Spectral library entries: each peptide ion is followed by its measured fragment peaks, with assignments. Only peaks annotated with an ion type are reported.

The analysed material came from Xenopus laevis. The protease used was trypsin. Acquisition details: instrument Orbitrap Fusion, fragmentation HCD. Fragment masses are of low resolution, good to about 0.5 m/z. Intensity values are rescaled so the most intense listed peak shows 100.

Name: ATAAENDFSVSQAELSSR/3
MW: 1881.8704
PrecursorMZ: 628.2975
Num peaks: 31
145.2 23 a2
154.9 37 b2-H2O
173.2 45 b2
175.1 30 y1
216.1 27 a3
226.1 42 b3-H2O
262.2 25 y2
315.1 18 b4
331.2 14 y3-H2O
349.1 36 y3
462.3 51 y4
463.2 19 y4 13C
591.2 79 y5
592.2 39 y5 13C
662.2 100 y6
673.2 22 b7
773.3 24 y7-NH3
785.0 20 y14^2
790.3 37 y7
860.3 19 y8-NH3
877.3 95 y8
878.3 55 y8 13C
907.2 16 b9
976.4 22 y9
977.3 11 y9 13C
1063.5 26 y10
1064.4 15 y10 13C
1210.5 6 y11
1274.5 4 b13-H2O
1403.6 1 b14-H2O
1404.6 3 b14-NH3
Confidence in the match: 0.99

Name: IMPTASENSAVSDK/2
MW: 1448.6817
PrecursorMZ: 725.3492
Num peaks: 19
129.1 25 y1-H2O
147.1 11 y1
217.1 58 a2
245.0 13 b2
349.1 19 y3
448.2 7 y4
589.1 7 y6-NH3
603.4 100 y12^2
606.3 12 y6
712.3 9 b7-H2O
720.2 13 y7
849.2 9 y8
936.3 22 y9
937.3 13 y9 13C
1007.3 52 y10
1008.4 20 y10 13C
1108.4 39 y11
1109.4 25 y11 13C
1205.5 42 y12
Confidence in the match: 0.99